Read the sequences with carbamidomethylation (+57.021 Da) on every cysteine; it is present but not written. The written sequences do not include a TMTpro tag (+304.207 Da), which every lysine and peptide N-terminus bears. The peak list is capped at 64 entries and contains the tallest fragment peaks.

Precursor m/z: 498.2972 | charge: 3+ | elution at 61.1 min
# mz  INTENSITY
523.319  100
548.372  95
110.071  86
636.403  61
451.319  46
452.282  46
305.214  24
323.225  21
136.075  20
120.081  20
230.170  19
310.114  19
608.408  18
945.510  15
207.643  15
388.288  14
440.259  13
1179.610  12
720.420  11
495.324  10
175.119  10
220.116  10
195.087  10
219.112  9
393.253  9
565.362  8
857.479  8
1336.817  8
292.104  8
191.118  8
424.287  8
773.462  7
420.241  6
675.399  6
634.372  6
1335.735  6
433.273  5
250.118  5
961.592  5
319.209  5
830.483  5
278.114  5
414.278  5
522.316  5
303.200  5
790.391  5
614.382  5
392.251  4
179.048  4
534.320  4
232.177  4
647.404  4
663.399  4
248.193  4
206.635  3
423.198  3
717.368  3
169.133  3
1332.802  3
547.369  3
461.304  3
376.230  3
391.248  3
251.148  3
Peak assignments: 451.32: y1 +K | 548.37: y2 +P | 663.40: y3 +D | 720.42: y4 +G | 857.48: y5 +H | 452.28: b1 +F | 523.32: b2 +A | 636.40: b3 +I | 773.46: b4 +H | 830.48: b5 +G | 945.51: b6 +D | 420.24: y5-H2O^2+ | 424.29: a1 | 495.32: a2 | 608.41: a3 | 195.09: internal HG | 251.15: internal IH | 310.11: internal HGD | 423.20: internal IHGD | 110.07: immonium H | 120.08: immonium F | 305.21: cleaved tag
ID: FAIHGDPK (high)
Modifications: only the fixed ones; Calculated mass: 1491.8695 Da; Precursor mass error: +0.2 ppm; Intensity explained: 67%; Bond coverage: 7 of 7; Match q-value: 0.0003; Protein: Tubulin polymerization-promoting protein family member 3 (Tppp3, Q9CRB6); Position in protein: 17-24

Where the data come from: Source organism: Mus musculus. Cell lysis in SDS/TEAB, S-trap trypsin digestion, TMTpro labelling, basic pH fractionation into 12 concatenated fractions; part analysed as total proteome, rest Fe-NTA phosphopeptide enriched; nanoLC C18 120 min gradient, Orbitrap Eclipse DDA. The sample: material: chondrocytes; extract: total protein (unenriched); fraction: 01. Digest: trypsin.